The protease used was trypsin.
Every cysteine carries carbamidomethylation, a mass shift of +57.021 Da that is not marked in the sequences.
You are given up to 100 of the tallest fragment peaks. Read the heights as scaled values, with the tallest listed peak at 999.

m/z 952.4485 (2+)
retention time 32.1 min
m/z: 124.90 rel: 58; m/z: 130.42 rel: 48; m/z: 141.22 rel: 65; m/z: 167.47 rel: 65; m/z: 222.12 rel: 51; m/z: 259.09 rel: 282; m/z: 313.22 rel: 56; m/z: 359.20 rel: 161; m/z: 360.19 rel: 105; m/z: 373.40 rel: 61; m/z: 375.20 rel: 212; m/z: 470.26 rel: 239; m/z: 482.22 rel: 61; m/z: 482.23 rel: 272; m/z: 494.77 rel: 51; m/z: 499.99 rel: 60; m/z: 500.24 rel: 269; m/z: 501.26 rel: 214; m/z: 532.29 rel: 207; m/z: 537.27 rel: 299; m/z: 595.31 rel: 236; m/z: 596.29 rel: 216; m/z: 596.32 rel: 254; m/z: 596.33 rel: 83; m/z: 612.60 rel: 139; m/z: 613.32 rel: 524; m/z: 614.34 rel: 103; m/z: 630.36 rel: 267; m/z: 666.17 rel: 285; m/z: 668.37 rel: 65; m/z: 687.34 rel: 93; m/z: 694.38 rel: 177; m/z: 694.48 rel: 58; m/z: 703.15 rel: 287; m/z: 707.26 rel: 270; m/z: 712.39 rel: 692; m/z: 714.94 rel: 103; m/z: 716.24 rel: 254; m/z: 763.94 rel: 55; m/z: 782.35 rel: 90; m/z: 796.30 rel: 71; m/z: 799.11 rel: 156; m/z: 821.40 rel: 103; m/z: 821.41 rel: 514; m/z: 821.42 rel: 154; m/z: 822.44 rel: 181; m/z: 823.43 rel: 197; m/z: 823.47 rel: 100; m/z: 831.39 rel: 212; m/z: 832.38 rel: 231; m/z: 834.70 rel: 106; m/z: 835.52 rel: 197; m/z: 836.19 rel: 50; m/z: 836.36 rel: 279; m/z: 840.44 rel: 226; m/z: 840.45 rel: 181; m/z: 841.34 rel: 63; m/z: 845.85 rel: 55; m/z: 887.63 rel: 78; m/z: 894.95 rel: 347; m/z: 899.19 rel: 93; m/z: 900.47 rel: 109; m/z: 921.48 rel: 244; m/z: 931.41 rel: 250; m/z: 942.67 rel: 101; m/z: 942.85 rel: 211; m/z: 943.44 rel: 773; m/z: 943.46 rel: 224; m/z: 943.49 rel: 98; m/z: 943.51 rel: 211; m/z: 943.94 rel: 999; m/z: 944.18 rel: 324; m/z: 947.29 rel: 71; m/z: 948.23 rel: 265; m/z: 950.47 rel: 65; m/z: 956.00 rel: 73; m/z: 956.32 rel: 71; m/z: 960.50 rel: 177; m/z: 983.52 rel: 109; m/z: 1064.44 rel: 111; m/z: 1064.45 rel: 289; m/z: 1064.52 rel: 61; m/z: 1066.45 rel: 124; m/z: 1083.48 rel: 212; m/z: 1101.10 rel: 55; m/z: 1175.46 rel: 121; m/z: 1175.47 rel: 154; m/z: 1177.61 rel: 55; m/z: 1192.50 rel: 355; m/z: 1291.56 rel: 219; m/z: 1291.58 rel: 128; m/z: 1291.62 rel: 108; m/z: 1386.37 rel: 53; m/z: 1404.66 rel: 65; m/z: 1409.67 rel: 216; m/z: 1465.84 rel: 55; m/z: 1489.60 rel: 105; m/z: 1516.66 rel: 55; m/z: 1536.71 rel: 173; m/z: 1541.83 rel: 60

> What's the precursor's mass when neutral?
The m/z less the proton mass (1.00728), all multiplied by 2, is 1902.882 Da.

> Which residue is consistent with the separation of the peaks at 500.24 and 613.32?
The spacing comes out at 113.08. That corresponds to leucine or isoleucine (L/I), residue mass 113.08.

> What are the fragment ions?
  359.20 y3 +PDK
  821.41 y7
  1064.45 y8 +Y(ph)
  1192.50 y9 +Q
  1291.56 y10 +V
  1404.66 y11 +L
  831.39 y13 2+ +QE
  500.24 b4
  613.32 b5 +L
  712.39 b6 +V
  840.44 b7 +Q
  1083.48 b8 +Y(ph)
  1175.47 y9-NH3
  1516.66 y12-NH3
  482.22 b4-H2O
  595.31 b5-H2O
  596.29 b5-NH3
  694.38 b6-H2O
  822.44 b7-H2O
  823.43 b7-NH3
  1066.45 b8-NH3
  943.44 parent-H2O 2+
  943.94 parent-NH3 2+

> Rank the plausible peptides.
ELQELVQY(ph)PVEHPDK
Conf.: 99%

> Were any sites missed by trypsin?
None.

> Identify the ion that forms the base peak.
m/z 943.94 is labelled parent-NH3 2+, which refers to the whole peptide after loss of ammonia.